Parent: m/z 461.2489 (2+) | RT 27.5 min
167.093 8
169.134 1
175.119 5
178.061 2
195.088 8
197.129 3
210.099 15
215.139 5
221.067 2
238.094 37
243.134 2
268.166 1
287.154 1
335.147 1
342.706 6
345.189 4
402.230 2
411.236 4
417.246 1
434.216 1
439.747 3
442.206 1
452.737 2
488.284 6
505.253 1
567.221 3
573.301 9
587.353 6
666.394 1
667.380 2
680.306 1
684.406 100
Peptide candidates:
#1 (+43.01)-GHPVALER - 0.80
Identified fragments: 684.41 -> y6, 238.09 -> b2, 210.10 -> a2, 587.35 -> y5, 488.28 -> y4, 342.71 -> y6^2, 175.12 -> y1, 215.14 -> internal LE-CO, 411.24 -> y7^2, 197.13 -> internal PV, 667.38 -> y6-NH3, 452.74 -> p-NH3^2, 402.23 -> y7-H2O^2, 243.13 -> internal LE, 268.17 -> internal PVA, 169.13 -> internal PV-CO, 417.25 -> y3, 505.25 -> b5, 666.39 -> y6-H2O, 434.22 -> b4, 335.15 -> b3

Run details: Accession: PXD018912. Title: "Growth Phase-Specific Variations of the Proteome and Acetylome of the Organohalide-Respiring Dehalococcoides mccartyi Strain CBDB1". Sample: Dehalococcoides mccartyi CBDB1. Enzyme used for proteolysis: trypsin.